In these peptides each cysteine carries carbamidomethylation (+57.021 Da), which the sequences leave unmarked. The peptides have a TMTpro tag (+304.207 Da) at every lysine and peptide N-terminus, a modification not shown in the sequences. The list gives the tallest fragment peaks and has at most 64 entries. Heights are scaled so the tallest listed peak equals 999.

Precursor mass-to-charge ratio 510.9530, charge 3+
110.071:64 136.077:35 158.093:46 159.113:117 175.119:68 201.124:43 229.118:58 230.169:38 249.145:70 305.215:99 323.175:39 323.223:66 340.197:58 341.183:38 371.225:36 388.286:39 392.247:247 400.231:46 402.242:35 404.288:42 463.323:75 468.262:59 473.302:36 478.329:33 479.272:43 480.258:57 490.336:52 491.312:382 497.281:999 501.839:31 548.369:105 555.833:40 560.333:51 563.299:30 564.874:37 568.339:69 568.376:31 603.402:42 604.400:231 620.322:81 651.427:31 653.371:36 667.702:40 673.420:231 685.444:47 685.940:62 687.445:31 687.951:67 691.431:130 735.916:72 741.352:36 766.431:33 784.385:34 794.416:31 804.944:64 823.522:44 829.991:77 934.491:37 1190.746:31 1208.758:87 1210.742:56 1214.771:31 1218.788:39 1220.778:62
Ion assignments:
mz,ion
158.093,y1-NH3
175.119,y1
201.124,int. IS
229.118,int. VE
249.145,y4^2
305.215,intact tag
392.247,b1
400.231,y3
463.323,a2
473.302,b2-H2O
479.272,y4-H2O
480.258,y4-NH3
491.312,b2
497.281,y4
604.400,b3
673.420,b4-H2O
691.431,b4
741.352,y6
Candidate sequences:
1. SVISVEDPPQR	0.99
Formula: C60[13C]7H112N16[15N]2O22
Theoretical neutral mass: 1529.8374 Da
Explained intensity: 56%
Bond coverage: 8 of 10
Protein: Electron transfer flavoprotein subunit beta (ETFB, P38117)
Protein positions: 223-233
Precursor neutral mass: 1529.837 Da

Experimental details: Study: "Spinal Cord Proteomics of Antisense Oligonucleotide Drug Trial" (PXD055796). Source organism: Homo sapiens. Conditions of this sample: run type: fraction series; material: spinal cord tissue; extract: high-pH reversed-phase peptide fraction; fraction: 58. Protease for the digest: trypsin. Tandem mass spectra were obtained on Orbitrap Astral by means of HCD fragmentation.